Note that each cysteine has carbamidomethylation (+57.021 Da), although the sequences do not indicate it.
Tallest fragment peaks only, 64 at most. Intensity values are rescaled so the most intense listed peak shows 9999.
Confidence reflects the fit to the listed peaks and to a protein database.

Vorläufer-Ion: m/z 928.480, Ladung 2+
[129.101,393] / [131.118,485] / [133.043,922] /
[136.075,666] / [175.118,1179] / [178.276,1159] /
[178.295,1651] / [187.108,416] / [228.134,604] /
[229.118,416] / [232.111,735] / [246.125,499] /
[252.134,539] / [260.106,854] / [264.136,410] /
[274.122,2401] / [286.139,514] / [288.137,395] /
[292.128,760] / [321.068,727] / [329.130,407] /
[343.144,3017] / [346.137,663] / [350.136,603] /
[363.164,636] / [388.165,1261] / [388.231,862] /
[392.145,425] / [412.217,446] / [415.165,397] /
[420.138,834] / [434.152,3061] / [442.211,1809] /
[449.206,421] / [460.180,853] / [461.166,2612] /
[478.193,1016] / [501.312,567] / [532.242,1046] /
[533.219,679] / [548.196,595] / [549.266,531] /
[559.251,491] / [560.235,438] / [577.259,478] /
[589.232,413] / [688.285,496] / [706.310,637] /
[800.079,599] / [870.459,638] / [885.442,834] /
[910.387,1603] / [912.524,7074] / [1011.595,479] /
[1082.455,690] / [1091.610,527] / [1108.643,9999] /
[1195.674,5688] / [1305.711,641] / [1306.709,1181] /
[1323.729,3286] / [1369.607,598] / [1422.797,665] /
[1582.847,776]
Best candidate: LCCVQSPVPSQVINVR
Reliability: near certain, 99%
Alternative assignments: none found
Cleavages seen: 10 of 15 | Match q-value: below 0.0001 | Protein match: Piwi-like protein 2 (Piwil2, Q8CDG1) | Residues: 685-700 | Protein's organism: Mus musculus | Measured neutral mass: 1854.945 Da | Order not shown by the fragments: L1-C2, P9-V12, N14-V15
Assigned peaks: 133.043 imm(C(cam)), 175.118 y1, 228.134 internal-VQ, 232.111 internal-CV-28, 246.125 a2, 260.106 internal-CV, 274.122 b2, 321.068 internal-CC, 388.165 internal-CVQ, 388.231 y3, 412.217 internal-VQSP, 420.138 internal-CCV, 434.152 b3, 501.312 y4, 533.219 b4, 548.196 internal-CCVQ, 912.524 y8, 1011.595 y9, 1091.610 y10-17, 1108.643 y10, 1195.674 y11, 1305.711 y12-18, 1306.709 y12-17, 1323.729 y12, 1422.797 y13, 1582.847 y14

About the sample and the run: In terms of species, the sample is from Mus musculus. The protein sample was treated with trypsin for digestion. Spectra were recorded on LTQ Orbitrap Elite using HCD fragmentation.